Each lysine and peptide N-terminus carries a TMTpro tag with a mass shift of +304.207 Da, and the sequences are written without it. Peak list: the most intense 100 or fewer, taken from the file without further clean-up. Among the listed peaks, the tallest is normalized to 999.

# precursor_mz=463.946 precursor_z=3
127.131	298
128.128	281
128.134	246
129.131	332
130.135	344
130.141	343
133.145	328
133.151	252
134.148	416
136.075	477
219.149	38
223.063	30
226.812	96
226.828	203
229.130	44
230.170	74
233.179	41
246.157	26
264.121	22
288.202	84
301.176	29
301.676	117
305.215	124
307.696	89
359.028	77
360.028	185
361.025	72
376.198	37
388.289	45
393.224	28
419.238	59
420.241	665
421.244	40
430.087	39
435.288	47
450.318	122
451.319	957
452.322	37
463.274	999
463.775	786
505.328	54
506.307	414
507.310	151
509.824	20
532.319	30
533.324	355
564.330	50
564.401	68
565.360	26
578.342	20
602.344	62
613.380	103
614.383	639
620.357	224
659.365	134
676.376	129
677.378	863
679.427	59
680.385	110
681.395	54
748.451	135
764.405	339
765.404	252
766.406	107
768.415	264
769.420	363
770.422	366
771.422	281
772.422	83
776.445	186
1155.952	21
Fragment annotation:
451.32  y1
614.38  y2
307.70  y2++
420.24  b1
533.32  b2
620.36  b3
677.38  b4
776.45  b5
602.34  b3-H2O
659.37  b4-H2O
505.33  a2
748.45  a5
136.08  imm. Y
305.22  tag ion
127.13  reporter ion
128.13  reporter ion
128.13  reporter ion
129.13  reporter ion
130.14  reporter ion
130.14  reporter ion
133.15  reporter ion
133.15  reporter ion
134.15  reporter ion
421.24  b1 13C
452.32  y1 13C
Peptide call: DISGVYK (near certain, 99%)
Modifications: only the fixed ones
Molecular formula: C51[13C]14H106N10[15N]4O18
Calculated monoisotopic mass: 1388.8161 Da
Intensity explained: 54%
Backbone bonds with an ion: 6 of 6
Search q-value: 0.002
Protein match: Lipid/polyisoprenoid-binding YceI-like domain-containing protein (Bd2527, Q6MK83)
Residues: 111-117
Protein's organism: Bdellovibrio bacteriovorus
Measured neutral mass: 1388.816 Da
Stretches of unproven order: none

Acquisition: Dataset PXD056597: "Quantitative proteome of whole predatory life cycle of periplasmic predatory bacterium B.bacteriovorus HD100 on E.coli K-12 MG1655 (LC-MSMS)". The sample material stems from Bdellovibrio bacteriovorus HD100. Recorded for this sample: strain: HD100 and K-12 MG1655; material: cell pellet; genotype: wild type; medium: Ca/HEPES buffer. Digestion was done with trypsin. The peptides were measured on Orbitrap Fusion Lumos.